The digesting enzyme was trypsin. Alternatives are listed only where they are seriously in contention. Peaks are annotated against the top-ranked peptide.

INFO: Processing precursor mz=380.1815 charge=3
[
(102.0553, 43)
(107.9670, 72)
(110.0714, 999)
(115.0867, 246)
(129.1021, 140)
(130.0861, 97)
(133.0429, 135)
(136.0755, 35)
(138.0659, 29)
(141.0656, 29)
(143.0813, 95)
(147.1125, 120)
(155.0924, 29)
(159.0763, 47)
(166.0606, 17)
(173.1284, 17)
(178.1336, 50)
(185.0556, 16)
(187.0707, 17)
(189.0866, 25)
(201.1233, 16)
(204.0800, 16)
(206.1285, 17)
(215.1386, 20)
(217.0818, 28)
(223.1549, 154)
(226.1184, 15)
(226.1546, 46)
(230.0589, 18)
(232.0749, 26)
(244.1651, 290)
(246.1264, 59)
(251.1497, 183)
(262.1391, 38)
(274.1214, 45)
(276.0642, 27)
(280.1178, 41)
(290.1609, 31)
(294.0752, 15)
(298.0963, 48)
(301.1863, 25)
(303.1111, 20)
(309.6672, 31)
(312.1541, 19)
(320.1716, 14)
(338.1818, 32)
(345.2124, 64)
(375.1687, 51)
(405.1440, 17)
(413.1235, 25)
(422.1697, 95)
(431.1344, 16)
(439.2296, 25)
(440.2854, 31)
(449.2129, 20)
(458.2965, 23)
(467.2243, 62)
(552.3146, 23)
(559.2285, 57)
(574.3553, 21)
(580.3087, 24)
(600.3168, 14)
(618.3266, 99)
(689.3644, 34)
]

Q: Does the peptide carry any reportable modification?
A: Yes. Present: carbamidomethylation on C7.

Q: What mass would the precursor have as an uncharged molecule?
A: Mass (neutral) 1137.523 Da, computed as (m/z − 1.00728) × 3.

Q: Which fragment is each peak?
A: y1 = 147.1125 | y2 = 262.1391 | y3 = 422.1697 | y4 = 559.2285 | y4^2 = 280.1178 | b2 = 251.1497 | b3 = 338.1818 | b4 = 467.2243 | b5 = 580.3087 | y1-H2O = 129.1021 | y1-NH3 = 130.0861 | y3-NH3 = 405.1440 | b3-H2O = 320.1716 | b4-H2O = 449.2129 | a2 = 223.1549 | a4 = 439.2296 | a5 = 552.3146 | internal LS-CO = 173.1284 | internal SE-CO = 189.0866 | internal LS = 201.1233 | internal SE = 217.0818 | internal C[Carbamidomethyl]D = 276.0642 | internal HC[Carbamidomethyl] = 298.0963 | internal HC[Carbamidomethyl]D = 413.1235 | immonium E = 102.0553 | immonium H = 110.0714 | immonium C(cam) = 133.0429

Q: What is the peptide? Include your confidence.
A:
1. HLSELHC[Carbamidomethyl]DK | secure

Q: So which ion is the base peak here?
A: m/z 110.0714: immonium H, the immonium ion of histidine.

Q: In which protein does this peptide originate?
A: Hemoglobin subunit beta-2 (P11517), residues 88 to 96 (other genes whose proteins hold it: 7).

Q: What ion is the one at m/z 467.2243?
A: m/z 467.2243 is b4: the first 4 residues (HLSE), charge 1+.

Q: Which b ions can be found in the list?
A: b2, b3, b4 and b5.